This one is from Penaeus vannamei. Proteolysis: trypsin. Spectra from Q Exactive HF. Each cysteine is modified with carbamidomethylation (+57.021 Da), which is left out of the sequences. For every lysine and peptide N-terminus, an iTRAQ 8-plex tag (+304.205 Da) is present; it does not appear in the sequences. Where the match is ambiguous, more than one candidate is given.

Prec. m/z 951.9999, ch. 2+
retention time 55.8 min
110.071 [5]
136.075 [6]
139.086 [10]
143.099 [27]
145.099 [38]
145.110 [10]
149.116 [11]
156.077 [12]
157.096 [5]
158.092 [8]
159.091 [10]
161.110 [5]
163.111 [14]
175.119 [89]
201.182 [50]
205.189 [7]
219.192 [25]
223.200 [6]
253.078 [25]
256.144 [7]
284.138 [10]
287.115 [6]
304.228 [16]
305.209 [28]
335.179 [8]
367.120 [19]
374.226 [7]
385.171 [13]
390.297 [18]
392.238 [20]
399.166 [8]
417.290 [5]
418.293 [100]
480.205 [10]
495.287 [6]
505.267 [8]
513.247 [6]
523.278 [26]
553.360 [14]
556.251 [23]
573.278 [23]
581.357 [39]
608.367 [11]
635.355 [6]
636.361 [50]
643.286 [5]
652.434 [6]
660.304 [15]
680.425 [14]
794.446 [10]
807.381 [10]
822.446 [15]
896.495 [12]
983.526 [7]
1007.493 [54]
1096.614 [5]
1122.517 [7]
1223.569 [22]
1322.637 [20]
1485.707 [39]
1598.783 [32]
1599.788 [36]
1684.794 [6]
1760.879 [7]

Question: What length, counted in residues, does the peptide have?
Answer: Its length is 13 residues.

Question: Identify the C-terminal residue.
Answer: R = arginine.

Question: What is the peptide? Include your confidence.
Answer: LYVTDSLFSPWDR [99%]

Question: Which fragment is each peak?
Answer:
- 136.075: Y immonium
- 158.092: y1-NH3+
- 159.091: W immonium
- 175.119: y1+
- 256.144: internal PW-CO
- 284.138: internal PW
- 305.209: tag ion
- 390.297: a1+
- 399.166: internal PWD
- 418.293: b1+
- 553.360: a2+
- 556.251: y4-NH3+
- 573.278: y4+
- 581.357: b2+
- 643.286: y5-NH3+
- 652.434: a3+
- 660.304: y5+
- 680.425: b3+
- 807.381: y6+
- 896.495: b5+
- 983.526: b6+
- 1007.493: y8+
- 1096.614: b7+
- 1122.517: y9+
- 1223.569: y10+
- 1322.637: y11+
- 1485.707: y12+